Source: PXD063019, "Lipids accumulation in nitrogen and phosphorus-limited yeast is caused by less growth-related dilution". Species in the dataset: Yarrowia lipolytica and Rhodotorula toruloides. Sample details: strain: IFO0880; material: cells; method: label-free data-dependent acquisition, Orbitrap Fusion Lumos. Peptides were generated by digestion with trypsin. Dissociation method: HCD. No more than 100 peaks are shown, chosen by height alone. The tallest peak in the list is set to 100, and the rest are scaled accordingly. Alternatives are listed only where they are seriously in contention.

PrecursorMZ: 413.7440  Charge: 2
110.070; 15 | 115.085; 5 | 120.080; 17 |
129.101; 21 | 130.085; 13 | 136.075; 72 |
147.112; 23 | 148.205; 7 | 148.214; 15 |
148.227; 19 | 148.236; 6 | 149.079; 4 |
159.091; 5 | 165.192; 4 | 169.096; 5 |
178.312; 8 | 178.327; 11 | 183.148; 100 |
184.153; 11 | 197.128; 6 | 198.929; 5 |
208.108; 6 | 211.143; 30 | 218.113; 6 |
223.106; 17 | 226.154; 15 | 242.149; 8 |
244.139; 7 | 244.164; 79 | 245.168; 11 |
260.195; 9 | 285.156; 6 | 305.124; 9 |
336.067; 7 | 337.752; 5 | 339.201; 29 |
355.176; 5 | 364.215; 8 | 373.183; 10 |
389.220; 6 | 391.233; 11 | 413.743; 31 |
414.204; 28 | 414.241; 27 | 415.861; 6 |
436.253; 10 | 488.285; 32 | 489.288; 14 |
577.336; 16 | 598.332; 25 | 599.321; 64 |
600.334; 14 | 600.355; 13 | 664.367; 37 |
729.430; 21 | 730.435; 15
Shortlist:
1. PIQPFPK (prob. 99%)
Formula: C41H63N9O9
Calculated monoisotopic mass: 825.4749 Da
Explained intensity: 59%
Order not fixed by the main ion series: none
Assignments:
ion	m/z
y1	147.112
y2	244.164
y3	391.233
y4	488.285
y6	729.430
b2	211.143
b3	339.201
b4	436.253
y1-H2O	129.101
y1-NH3	130.085
y2-H2O	226.154
y5-NH3	599.321
a2	183.148
prec++	413.743
internal IQ	242.149
internal QPF	373.183
immonium F	120.080
a2 13C	184.153
y2 13C	245.168
prec++ 13C	414.241
y4 13C	489.288
y6 13C	730.435